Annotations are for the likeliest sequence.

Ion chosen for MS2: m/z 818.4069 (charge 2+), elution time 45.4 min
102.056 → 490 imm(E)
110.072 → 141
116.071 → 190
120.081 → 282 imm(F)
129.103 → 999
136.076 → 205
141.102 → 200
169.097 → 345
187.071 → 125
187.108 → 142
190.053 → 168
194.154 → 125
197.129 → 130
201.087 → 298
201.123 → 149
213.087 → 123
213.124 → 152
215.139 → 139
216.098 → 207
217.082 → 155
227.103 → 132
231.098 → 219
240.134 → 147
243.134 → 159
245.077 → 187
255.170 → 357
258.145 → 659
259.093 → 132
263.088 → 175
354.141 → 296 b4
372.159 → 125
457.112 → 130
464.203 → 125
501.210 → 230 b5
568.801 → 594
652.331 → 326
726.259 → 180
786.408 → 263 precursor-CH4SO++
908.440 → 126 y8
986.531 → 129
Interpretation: (-17.03)-QNAGFVKSPM(+15.99)SETKL
Reliability: possible
Next best: none close

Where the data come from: Sample source (organism): Mus musculus. Recorded for this sample: material: brain; strain: C57BL/KS; genotype: Lepr db/+; health: lean control; time: age 15 weeks. Prep note: protease digestion skipped. Fragmented using HCD.